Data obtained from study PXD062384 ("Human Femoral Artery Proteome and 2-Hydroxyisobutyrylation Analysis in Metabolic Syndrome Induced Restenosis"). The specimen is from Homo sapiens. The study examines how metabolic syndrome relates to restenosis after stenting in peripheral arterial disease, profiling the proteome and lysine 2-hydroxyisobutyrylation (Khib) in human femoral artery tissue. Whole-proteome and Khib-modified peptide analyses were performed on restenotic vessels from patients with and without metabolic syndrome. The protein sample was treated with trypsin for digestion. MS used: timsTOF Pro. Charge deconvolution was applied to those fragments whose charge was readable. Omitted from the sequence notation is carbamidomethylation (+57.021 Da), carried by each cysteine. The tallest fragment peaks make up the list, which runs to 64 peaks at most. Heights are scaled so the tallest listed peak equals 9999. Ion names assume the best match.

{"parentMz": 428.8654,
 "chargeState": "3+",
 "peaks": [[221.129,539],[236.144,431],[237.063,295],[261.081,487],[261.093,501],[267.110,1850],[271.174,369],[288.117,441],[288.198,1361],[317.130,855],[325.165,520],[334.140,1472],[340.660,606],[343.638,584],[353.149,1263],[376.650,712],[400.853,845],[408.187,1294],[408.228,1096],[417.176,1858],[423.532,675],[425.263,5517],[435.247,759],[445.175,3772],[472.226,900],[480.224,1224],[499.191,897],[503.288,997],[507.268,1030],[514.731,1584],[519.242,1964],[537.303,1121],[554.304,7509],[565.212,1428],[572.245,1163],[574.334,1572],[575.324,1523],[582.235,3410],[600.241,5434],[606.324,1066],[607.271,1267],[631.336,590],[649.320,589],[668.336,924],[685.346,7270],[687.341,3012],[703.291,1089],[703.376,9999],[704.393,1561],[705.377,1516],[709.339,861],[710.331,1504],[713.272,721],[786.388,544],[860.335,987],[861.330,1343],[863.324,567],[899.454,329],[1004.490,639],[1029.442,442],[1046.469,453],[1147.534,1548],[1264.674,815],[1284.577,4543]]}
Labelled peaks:
ion	m/z
y2 +IR	288.198
y3 +H	425.263
y4 +E	554.304
y5 +M	685.346
y6 +T	786.388
y8 +N[Ammonia-loss]Y	1046.469
y9 +T	1147.534
b4	499.191
b5 +T	600.241
b7 +ME	860.335
y2-NH3	271.174
y3-NH3	408.228
y8-NH3	1029.442
y8-H2O²⁺	514.731
b5-H2O	582.235
b6-H2O	713.272
a5	572.245
precursor	1284.577
Potential peptides:
1) HTN[Ammonia-loss]YTMEHIR - more likely than not
Measured neutral mass: 1283.574 Da